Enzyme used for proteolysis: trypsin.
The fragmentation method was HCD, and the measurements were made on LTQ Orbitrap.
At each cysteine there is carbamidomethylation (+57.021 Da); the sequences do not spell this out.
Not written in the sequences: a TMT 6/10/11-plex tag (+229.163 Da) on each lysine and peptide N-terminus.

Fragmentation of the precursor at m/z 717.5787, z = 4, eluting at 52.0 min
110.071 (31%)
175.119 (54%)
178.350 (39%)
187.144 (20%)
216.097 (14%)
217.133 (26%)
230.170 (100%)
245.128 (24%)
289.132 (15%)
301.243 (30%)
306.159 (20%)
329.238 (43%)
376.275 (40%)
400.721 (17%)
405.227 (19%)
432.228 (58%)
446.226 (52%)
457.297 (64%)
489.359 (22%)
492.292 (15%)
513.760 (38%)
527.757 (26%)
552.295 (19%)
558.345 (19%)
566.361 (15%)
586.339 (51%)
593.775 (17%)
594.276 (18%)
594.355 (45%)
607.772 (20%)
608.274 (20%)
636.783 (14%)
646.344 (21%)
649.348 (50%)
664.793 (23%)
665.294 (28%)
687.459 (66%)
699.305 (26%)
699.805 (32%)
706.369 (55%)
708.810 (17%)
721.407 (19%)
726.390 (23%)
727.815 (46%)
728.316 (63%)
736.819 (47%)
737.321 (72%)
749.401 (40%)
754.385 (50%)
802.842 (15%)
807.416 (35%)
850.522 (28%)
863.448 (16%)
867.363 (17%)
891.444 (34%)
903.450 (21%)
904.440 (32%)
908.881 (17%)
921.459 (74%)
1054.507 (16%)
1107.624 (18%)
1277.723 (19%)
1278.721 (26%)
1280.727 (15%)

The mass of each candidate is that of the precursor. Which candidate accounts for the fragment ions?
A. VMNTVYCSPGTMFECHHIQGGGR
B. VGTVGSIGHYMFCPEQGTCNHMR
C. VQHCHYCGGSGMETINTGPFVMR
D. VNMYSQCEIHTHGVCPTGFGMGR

C: VQHCHYCGGSGMETINTGPFVMR.

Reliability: very strong
Peaks accounted for:
y1	175.12
y2	306.16
y3	405.23
y4	552.30
y5	649.35
y6	706.37
y7	807.42
y8	921.46
b1	329.24
b2	457.30
b3	594.36
b4	754.39
b5	891.44
b5²⁺	446.23
b6	1054.51
b6²⁺	527.76
b7²⁺	607.77
b9²⁺	664.79
b11²⁺	736.82
y2-NH3	289.13
y8-H2O	903.45
y8-NH3	904.44
b10-H2O²⁺	699.31
b11-H2O²⁺	727.82
b14-NH3²⁺	908.88
a1	301.24
a3	566.36
a4	726.39
a5	863.45
int NT	216.10
int PF-CO	217.13
int PF	245.13
immonium H	110.07
intact tag	230.17
b7²⁺+i	608.27
b9²⁺+i	665.29
b10-H2O²⁺+i	699.81
b11-H2O²⁺+i	728.32
b11²⁺+i	737.32
Looks chimeric with: VQEYPTLK [z=2] - y1 376.28, y2 489.36, b3 586.34, y4 687.46, b4 749.40, y5 850.52, y7 1107.62